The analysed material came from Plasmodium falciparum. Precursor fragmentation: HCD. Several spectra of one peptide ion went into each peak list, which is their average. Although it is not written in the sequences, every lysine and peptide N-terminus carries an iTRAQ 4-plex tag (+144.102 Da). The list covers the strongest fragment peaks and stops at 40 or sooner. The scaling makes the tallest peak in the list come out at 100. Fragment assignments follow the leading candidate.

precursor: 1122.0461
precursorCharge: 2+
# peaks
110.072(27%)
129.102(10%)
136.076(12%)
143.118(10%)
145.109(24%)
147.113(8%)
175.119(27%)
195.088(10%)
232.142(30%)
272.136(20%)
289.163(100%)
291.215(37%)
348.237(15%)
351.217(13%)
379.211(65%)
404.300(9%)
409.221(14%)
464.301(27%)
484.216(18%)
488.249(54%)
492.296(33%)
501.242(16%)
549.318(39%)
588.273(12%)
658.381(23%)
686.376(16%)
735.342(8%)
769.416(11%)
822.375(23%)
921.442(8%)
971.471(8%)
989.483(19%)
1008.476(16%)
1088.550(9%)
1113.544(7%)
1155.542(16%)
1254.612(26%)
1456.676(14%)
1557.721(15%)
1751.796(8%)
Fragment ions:
y2+	289.16
b2+	379.21
b4+	549.32
b3+	492.30
b1+	232.14
Imm-H	110.07
a3+	464.30
y1+	175.12
y11+	1254.61
tag ion	145.11
a5+	658.38
y7+	822.38
y2-NH3+	272.14
b8+	989.48
y4-NH3+	484.22
y10+	1155.54
b5+	686.38
y4+	501.24
y9+	1008.48
y14+	1557.72
y13+	1456.68
internal IGHT	409.22
a2+	351.22
y5+	588.27
b6-H2O+	769.42
internal GH	195.09
b9+	1088.55
y6+	735.34
y8+	921.44
y16+	1751.80
b8-H2O+	971.47
precursor-NH3++	1113.54
Leading candidate: SFIGHTSDVFSVSFSPDNR (99%)
Formula: C97[13C]3H147N26[15N]O32
Bonds covered: 16 of 18